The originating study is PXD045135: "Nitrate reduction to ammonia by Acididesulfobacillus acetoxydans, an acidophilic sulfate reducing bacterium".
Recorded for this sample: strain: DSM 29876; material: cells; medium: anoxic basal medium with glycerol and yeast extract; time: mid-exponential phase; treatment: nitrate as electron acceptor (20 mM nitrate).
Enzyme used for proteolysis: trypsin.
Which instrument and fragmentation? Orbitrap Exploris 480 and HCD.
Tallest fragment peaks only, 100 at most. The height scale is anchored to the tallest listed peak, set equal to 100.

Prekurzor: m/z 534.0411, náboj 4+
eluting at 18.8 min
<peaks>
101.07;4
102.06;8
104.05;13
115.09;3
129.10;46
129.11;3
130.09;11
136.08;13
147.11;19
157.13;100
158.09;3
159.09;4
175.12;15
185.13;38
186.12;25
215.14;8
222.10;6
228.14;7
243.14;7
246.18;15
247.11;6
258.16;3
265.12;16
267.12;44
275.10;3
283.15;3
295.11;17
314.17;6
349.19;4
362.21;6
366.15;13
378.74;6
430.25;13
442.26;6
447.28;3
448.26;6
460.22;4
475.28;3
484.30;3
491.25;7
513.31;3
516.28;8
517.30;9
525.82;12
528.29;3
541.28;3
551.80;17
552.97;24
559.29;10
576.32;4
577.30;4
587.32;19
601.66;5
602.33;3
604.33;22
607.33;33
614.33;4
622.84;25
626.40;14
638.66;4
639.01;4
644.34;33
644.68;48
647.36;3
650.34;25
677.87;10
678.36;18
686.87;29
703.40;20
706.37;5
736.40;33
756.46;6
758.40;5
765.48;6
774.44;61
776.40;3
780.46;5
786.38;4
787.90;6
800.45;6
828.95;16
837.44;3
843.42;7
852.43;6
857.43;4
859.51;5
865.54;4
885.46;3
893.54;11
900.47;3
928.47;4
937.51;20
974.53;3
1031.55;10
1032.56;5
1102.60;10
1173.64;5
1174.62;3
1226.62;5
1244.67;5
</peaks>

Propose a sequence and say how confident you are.
ALEYGKVQAAAGDTVRQEVK
Assignment confidence: 0.99
Runners-up: none

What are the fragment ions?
{"Q immonium": 101.07, "E immonium": 102.06, "y1-H2O": 129.10, "R immonium": 129.11, "y1-NH3": 130.09, "Y immonium": 136.08, "y1": 147.11, "a2": 157.13, "b2": 185.13, "internal GK": 186.12, "internal LE-CO": 215.14, "internal VQ": 228.14, "internal LE": 243.14, "y2": 246.18, "b3": 314.17, "internal YGK": 349.19, "y7^2": 430.25, "internal YGKV": 448.26, "b10^2": 516.28, "b11^2": 551.80, "y16^3": 552.97, "y11^2": 587.32, "y17^3": 607.33, "y12-NH3^2": 614.33, "y12^2": 622.84, "b6-H2O": 644.34, "y18^3": 650.34, "y13-H2O^2": 677.87, "y13-NH3^2": 678.36, "y13^2": 686.87, "y14^2": 736.40, "y15^2": 800.45, "y16^2": 828.95, "y7": 859.51, "y8": 974.53, "b11": 1102.60, "y11": 1173.64, "y12": 1244.67}
Further peaks fit a co-eluting peptide: MYAVIETGGK, charge 2, m/z 534.77; its peaks: b2 295.11, y4 362.21, b3 366.15, y5 491.25, y6 604.33, y7 703.40, y8 774.44, y9 937.51